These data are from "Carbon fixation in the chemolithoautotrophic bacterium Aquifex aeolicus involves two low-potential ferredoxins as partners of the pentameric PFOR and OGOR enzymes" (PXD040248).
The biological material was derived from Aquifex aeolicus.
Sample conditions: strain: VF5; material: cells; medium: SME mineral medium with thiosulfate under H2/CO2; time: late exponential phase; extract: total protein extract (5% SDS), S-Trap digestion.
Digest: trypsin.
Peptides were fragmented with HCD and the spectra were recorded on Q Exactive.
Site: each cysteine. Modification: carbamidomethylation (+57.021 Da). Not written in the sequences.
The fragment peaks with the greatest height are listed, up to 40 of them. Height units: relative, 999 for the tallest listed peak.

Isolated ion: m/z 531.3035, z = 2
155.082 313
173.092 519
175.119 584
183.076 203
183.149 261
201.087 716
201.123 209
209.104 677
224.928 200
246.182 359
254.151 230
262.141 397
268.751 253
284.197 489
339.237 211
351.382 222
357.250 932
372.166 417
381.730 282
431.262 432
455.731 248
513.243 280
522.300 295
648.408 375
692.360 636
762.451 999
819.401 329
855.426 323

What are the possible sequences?
EAVNYKPIK
Assignment confidence: near certain

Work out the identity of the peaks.
762.451: y6
357.250: y3
201.087: b2
173.092: a2
431.262: y7^2+
648.408: y5
522.300: precursor-H2O^2+
381.730: y6^2+
339.237: y3-H2O
183.076: b2-H2O